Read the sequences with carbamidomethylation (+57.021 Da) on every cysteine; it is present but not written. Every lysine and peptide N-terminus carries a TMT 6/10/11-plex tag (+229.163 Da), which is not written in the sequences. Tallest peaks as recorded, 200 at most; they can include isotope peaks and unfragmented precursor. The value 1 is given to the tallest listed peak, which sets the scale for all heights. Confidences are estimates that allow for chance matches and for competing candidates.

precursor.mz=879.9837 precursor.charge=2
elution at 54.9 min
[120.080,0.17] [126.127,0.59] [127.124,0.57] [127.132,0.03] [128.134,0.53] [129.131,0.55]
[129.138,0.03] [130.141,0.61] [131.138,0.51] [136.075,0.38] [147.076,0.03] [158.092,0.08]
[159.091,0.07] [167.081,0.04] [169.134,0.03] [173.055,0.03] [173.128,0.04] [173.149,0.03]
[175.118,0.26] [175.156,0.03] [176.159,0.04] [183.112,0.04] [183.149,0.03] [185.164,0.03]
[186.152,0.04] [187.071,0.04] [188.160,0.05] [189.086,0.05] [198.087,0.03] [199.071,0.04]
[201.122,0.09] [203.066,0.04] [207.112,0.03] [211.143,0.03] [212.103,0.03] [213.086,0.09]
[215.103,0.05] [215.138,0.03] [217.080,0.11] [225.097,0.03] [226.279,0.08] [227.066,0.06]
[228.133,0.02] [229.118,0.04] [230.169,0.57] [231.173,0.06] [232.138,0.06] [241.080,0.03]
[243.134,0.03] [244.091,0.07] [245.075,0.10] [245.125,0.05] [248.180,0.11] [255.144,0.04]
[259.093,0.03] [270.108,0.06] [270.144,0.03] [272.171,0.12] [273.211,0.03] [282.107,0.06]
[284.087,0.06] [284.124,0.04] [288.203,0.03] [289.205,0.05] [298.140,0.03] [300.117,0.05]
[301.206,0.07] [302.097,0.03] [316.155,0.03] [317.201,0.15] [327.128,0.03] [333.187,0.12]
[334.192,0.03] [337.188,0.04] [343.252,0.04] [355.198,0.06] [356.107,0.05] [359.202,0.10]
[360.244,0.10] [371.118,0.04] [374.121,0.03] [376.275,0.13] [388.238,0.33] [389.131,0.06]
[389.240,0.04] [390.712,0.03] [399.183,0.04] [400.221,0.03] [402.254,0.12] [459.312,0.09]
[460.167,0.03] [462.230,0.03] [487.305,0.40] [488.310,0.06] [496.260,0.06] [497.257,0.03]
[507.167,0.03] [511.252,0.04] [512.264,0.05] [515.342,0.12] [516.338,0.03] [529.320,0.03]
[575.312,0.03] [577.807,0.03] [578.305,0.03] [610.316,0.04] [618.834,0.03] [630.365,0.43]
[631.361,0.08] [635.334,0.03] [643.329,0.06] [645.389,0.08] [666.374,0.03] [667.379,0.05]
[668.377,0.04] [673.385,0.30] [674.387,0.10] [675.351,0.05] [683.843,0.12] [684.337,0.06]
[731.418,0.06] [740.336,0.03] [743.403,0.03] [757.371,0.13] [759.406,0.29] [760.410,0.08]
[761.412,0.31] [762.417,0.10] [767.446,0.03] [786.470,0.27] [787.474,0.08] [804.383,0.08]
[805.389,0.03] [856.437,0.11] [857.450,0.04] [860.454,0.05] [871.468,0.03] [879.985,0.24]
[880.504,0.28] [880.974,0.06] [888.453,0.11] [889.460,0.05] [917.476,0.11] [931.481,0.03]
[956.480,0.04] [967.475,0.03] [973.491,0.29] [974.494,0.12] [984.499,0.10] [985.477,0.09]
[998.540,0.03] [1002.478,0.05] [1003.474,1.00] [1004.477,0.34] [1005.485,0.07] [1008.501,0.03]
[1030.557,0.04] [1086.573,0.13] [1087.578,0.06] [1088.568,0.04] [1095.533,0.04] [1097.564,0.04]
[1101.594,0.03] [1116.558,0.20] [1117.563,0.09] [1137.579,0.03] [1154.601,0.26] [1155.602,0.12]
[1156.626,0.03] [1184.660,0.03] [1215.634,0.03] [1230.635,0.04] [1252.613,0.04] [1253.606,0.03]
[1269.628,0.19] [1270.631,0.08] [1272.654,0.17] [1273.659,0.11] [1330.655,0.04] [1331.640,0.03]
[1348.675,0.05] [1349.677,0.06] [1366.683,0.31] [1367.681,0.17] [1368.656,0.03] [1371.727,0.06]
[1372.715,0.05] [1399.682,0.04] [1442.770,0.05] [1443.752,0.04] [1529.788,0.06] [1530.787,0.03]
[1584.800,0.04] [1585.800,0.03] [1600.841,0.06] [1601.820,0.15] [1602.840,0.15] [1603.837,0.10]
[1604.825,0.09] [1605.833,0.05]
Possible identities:
* SAVWLPDSVLEASR (confidence 99%)
Mods: only the fixed ones
Elemental formula: C76[13C]4H128N19[15N]O24
Calculated mass: 1757.9515 Da
Matched intensity: 43%
Bond coverage: 10 of 13
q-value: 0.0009
Protein match: DNA topoisomerase 3-alpha (TOP3A, Q13472)
Taxon: Homo sapiens
Residues the ladder does not order: P6-D7, S8-V9, A12-S13
What each peak is: reporter ion at 130.141, reporter ion at 126.127, reporter ion at 127.124, cleaved tag at 230.169, reporter ion at 129.131, reporter ion at 128.134, reporter ion at 131.138, b3+ at 487.305, b2+ at 388.238, y7+ at 761.412, b4+ at 673.385, y9+ at 973.491, b5+ at 786.470, y1+ at 175.118, parent++ at 879.985, y11+ at 1272.654, b1+ at 317.201, y10+ at 1086.573, y9+ isotope at 974.494, y3+ at 333.187, y11+ isotope at 1273.659, b4+ isotope at 674.387, y7+ isotope at 762.417, a2+ at 360.244, a3+ at 459.312, a4+ at 645.389, y1-NH3+ at 158.092, b5+ isotope at 787.474, imm W at 159.091, b3+ isotope at 488.310, cleaved tag isotope at 231.173, y12+ at 1371.727, y10+ isotope at 1087.578, internal-PDS-H2O at 282.107, a1+ at 289.205, internal-PDS at 300.117, y13+ at 1442.770, y2-NH3+ at 245.125, b2+ isotope at 389.240, internal-PDSV at 399.183, b7+ at 998.540, reporter ion at 129.138, reporter ion at 127.132, y3+ isotope at 334.192, y5+ at 575.312, y4+ at 462.230, parent-NH3++ at 871.468, y7-H2O+ at 743.403

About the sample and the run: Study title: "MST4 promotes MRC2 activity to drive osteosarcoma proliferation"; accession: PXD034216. organism=Homo sapiens. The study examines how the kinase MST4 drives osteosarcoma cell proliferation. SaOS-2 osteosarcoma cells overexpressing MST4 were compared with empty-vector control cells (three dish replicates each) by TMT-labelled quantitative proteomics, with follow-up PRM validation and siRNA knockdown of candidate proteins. Sample details: strain: SaOS-2; material: osteosarcoma cells; tmt mix: MST4 overexpression and empty vector control, three replicates each. The protease here was trypsin. These are HCD spectra acquired on Orbitrap Fusion.